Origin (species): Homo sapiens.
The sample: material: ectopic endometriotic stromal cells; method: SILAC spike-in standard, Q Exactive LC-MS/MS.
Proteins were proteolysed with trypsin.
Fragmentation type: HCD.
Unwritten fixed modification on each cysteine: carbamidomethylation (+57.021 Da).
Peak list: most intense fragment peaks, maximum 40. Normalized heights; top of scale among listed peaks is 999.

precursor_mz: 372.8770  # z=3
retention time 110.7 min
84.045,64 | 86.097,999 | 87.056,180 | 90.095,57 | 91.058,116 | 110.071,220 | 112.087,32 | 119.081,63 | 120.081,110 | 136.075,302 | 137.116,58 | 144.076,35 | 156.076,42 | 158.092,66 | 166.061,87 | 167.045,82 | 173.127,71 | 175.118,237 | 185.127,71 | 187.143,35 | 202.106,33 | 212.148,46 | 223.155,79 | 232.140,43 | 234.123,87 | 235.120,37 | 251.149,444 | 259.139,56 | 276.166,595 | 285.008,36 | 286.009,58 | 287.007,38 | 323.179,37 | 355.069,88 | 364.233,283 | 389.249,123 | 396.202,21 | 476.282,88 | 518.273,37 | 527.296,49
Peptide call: LHLYNSLTR
Estimated confidence: 99%
Modifications: none | Molecular formula: C50H81N15O14 | Precursor error: +0.4 ppm | Bond coverage: 7 of 8 | Observed mass: 1115.609 Da
Ions assigned: 86.10 [immonium L/I], 87.06 [immonium N], 110.07 [immonium H], 112.09 [immonium R-NH3], 136.08 [immonium Y], 158.09 [y1-NH3], 175.12 [y1], 223.16 [a2], 251.15 [b2], 259.14 [y2-NH3], 276.17 [y2], 364.23 [b3], 389.25 [y3], 476.28 [y4], 527.30 [b4]